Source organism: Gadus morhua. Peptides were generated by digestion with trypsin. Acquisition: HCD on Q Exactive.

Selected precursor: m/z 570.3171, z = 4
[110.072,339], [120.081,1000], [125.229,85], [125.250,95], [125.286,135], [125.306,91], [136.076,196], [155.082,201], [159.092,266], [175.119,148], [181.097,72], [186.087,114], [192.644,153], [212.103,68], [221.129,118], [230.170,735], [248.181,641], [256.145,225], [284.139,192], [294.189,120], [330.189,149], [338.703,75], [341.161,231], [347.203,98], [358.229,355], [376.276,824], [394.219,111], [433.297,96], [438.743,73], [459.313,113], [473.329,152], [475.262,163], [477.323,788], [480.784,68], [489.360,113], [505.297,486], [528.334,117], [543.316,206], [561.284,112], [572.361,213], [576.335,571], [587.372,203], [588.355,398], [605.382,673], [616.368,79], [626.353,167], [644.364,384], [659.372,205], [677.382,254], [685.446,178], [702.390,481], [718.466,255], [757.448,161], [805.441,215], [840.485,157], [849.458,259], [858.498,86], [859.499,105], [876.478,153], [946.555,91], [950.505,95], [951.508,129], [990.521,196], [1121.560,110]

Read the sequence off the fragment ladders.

Precursor neutral mass is 2277.239 Da (m/z 570.3171, charge state 4+).

From the C-terminus, the y series, with water plus one proton (19.018) as its origin:
y1 376.276: +357.258 = K(+229.16)
y2 477.323: +101.047 = T
y3 605.382: +128.059 = Q
y4 718.466: +113.084 = L/I
Last y ion to MH+: 1559.78 = unidentified residues

b ions in order from the N-terminus, measured from a proton (1.007):
b1 358.229: +357.222 = Q with the terminal +229.16
b2 505.297: +147.068 = F
b3 576.335: +71.038 = A
b4 677.382: +101.047 = T
b5 805.441: +128.059 = Q
b6 876.478: +71.037 = A
b7 990.521: +114.043 = N
b8 1121.560: +131.039 = M

Across the two ladders, b 1121.560 to the complement of y 718.466: 439.23 = unidentified residues

So far the sequence reads [TMT6plex]-QFATQANM<gap 439.23>LQTK[TMT6plex], with masses in place of the unread parts. Read L as L or I.

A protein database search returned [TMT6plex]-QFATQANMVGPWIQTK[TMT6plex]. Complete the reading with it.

Gap 439.23 -> VGPW (439.222)
Calculated mass 2277.235 Da; observed 2277.239 Da.

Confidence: secure, 99%
Fragment assignments: 120.08 imm(F) | 376.28 y1 | 477.32 y2 | 230.17 tag ion | 605.38 y3 | 576.34 b3 | 505.30 b2 | 588.36 y3-NH3 | 358.23 b1 | 159.09 imm(W) | 718.47 y4 | 677.38 b4 | 341.16 int. GPW | 256.15 int. PW-CO | 805.44 b5 | 659.37 b4-H2O | 587.37 y3-H2O | 155.08 int. GP | 990.52 b7 | 284.14 int. PW | 876.48 b6 | 294.19 y3-H2O^2 | 186.09 int. AN | 459.31 y2-H2O | 1121.56 b8